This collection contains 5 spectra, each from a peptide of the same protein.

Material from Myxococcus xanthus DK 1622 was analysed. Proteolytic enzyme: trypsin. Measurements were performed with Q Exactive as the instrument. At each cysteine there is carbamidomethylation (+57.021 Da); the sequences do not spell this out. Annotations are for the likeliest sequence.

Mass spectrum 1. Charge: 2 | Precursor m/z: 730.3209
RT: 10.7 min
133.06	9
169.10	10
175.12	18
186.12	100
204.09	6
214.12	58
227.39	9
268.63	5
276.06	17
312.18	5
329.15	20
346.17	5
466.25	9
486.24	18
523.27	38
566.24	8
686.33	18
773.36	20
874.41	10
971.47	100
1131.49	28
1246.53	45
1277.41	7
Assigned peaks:
y1: 175.12
y2: 312.18
y4: 466.25
y5: 523.27
y6: 686.33
y7: 773.36
y8: 874.41
y9: 971.47
y9^2: 486.24
y10: 1131.49
y11: 1246.53
b2: 214.12
b3: 329.15
a2: 186.12
internal DC: 276.06
Plausible peptides:
  NVDCPTSYGPGHR [0.99]

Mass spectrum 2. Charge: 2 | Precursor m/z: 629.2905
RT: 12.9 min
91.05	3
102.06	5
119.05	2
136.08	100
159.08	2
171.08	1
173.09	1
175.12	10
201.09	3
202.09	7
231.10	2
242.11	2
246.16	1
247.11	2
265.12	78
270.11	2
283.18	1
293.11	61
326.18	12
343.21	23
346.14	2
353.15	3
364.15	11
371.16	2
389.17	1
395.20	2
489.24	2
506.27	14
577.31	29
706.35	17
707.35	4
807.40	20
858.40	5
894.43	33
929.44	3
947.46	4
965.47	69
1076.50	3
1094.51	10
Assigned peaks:
y1: 175.12
y2: 246.16
y3: 343.21
y4: 506.27
y5: 577.31
y6: 706.35
y7: 807.40
y8: 894.43
y9: 965.47
y10: 1094.51
b2: 293.11
b3: 364.15
y3-NH3: 326.18
y4-NH3: 489.24
y7-H2O^2: 395.20
y9-H2O: 947.46
y10-H2O: 1076.50
b3-H2O: 346.14
a2: 265.12
internal AS: 159.08
internal EA-CO: 173.09
internal EA: 201.09
internal TE: 231.10
internal EAST: 389.17
Imm-E: 102.06
Imm-Y: 136.08
Plausible peptides:
  YEASTEAYPAR [0.99]

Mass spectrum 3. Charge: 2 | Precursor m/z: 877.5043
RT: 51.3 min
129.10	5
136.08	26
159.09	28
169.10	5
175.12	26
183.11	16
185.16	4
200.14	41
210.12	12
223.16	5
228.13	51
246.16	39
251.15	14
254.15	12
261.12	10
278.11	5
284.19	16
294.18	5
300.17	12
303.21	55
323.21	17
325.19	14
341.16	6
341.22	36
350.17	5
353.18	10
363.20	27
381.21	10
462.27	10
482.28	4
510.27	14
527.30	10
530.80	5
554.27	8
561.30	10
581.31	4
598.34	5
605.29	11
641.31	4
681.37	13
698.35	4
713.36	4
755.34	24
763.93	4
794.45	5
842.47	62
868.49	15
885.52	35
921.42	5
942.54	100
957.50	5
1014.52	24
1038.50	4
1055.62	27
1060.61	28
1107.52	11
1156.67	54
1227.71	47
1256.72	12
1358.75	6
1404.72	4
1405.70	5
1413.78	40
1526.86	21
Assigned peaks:
y1: 175.12
y2: 303.21
y8: 885.52
y9: 942.54
y10: 1055.62
y11: 1156.67
y12: 1227.71
y13: 1413.78
y14: 1526.86
y14^2: 763.93
b2: 228.13
b3: 341.22
b4: 527.30
b5: 598.34
b2-H2O: 210.12
b3-H2O: 323.21
b4-NH3: 510.27
b5-NH3: 581.31
b6-H2O: 681.37
b7-H2O: 794.45
a2: 200.14
p-H2O^2: 868.49
internal GPV: 254.15
internal LW: 300.17
internal GPVA: 325.19
Imm-W: 159.09
Plausible peptides:
  QVLWATIGPVALSDKR [0.99]

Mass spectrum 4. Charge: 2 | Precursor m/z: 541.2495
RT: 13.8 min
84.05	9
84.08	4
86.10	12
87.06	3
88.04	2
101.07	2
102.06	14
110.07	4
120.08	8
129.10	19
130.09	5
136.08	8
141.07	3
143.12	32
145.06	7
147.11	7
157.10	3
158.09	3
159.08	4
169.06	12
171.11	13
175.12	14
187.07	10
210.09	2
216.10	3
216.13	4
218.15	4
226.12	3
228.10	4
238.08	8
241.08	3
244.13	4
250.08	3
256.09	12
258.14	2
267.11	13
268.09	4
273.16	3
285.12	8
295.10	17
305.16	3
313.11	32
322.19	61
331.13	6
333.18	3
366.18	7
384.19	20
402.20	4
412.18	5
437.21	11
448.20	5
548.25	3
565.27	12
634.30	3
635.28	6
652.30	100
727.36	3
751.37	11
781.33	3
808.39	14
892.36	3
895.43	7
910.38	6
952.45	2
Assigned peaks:
y1: 175.12
y2: 322.19
y3: 437.21
y4: 565.27
y5: 652.30
y6: 751.37
y7: 808.39
y8: 895.43
y9: 952.45
b2: 187.07
b4: 331.13
y1-NH3: 158.09
y2-NH3: 305.16
y4-NH3: 548.25
y5-H2O: 634.30
y5-NH3: 635.28
b2-H2O: 169.06
b3-H2O: 256.09
b4-H2O: 313.11
b5-H2O: 412.18
a1: 102.06
a2: 159.08
internal GV-CO: 129.10
internal GS: 145.06
internal GV: 157.10
internal SQ: 216.10
internal SGV-H2O: 226.12
internal SGV: 244.13
Imm-E-H2O: 84.05
Imm-D: 88.04
Imm-Q: 101.07
Imm-F: 120.08
Plausible peptides:
  EGSGVSQDFR [0.99]

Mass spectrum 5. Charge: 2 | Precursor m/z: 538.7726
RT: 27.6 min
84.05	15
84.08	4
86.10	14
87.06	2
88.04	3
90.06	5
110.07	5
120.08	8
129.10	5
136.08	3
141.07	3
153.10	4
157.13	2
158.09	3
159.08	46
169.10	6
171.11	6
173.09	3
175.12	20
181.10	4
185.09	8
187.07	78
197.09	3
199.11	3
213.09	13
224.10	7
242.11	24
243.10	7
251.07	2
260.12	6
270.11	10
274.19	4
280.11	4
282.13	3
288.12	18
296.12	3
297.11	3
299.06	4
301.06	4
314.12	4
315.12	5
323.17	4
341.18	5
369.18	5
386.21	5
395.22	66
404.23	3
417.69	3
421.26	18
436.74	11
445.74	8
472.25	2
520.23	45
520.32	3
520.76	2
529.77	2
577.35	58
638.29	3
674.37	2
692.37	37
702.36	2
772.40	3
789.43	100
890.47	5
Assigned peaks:
y1: 175.12
y2: 274.19
y3: 421.26
y4: 520.32
y5: 577.35
y6: 692.37
y7: 789.43
y7^2: 395.22
y8: 890.47
y8^2: 445.74
b2: 187.07
b3: 288.12
y1-NH3: 158.09
y3-NH3: 404.23
y7-NH3: 772.40
y7-H2O^2: 386.21
y8-H2O^2: 436.74
y9-H2O^2: 472.25
b3-H2O: 270.11
a1: 88.04
a2: 159.08
a3: 260.12
p-H2O^2: 529.77
internal TP-CO: 171.11
internal AT: 173.09
internal TP-H2O: 181.10
internal PD-CO: 185.09
internal TP: 199.11
internal PD: 213.09
internal PDGV: 369.18
Imm-F: 120.08
Plausible peptides:
  DATPDGVFVR [0.99]

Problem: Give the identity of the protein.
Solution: Lipoprotein (MXAN_3992, Q1D5A1).

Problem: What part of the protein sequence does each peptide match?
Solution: EGSGVSQDFR (101-110), QVLWATIGPVALSDKR (275-290), DATPDGVFVR (296-305), NVDCPTSYGPGHR (306-318), YEASTEAYPAR (392-402).

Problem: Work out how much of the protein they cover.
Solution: They cover 60 of 426 residues (14%).